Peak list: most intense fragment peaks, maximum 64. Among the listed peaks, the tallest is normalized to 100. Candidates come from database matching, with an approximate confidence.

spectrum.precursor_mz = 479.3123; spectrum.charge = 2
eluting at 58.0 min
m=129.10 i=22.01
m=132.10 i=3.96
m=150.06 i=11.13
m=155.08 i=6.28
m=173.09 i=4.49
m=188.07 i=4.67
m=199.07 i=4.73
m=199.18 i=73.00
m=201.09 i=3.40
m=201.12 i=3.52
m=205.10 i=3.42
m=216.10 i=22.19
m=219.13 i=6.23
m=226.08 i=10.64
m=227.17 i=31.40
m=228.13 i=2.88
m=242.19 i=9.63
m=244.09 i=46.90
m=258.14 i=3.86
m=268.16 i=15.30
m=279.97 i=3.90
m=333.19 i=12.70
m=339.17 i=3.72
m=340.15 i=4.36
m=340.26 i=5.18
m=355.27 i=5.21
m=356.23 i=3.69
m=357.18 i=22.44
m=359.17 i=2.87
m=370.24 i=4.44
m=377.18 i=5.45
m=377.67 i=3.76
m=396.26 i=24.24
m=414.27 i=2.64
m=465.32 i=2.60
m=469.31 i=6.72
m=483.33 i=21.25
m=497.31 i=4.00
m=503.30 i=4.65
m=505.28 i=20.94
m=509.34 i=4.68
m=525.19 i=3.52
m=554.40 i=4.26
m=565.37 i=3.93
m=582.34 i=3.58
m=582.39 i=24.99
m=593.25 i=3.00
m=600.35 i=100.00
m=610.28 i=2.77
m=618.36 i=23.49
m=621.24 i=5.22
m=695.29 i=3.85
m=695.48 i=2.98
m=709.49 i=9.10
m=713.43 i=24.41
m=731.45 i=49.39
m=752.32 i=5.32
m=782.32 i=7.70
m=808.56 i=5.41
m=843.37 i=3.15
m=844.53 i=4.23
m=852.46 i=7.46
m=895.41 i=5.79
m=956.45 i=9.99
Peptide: LIILKQVM, probability 99%
Molecular formula: C45H84N10O10S | Precursor error: +0.8 ppm | Matched intensity: 37% | Protein match: Proteasome subunit alpha type-5 (PSMA5, P28066) | Position in protein: 199-206 | Protein's organism: Homo sapiens | Measured neutral mass: 956.610 Da
Peak assignments:
150.06: y1
199.18: a2
227.17: b2
340.26: b3
355.27: internal-ILK
356.23: internal-KQV
359.17: y3-18
370.24: internal-LKQ
377.18: y3
469.31: internal-LKQV
483.33: internal-ILKQ
505.28: y4
618.36: y5
709.49: b6
731.45: y6
808.56: b7
844.53: y7
Another precursor seems to contribute: NELPGLKW (2+, m/z 478.76): y1 205.10, b2 244.09, y2 333.19, b3 357.18, y4 503.30, y5 600.35, y6 713.43

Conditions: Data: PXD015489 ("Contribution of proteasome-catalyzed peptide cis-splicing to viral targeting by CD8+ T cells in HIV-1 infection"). Sample organism: Homo sapiens. Sample conditions: strain: C8166; material: T cell line cells; treatment: HIV-1 IIIB infection; extract: HLA class I-bound peptides (W6/32 immunoprecipitation). No digest: the peptides were measured without adding a protease. Tandem mass spectra were obtained on Orbitrap Fusion Lumos.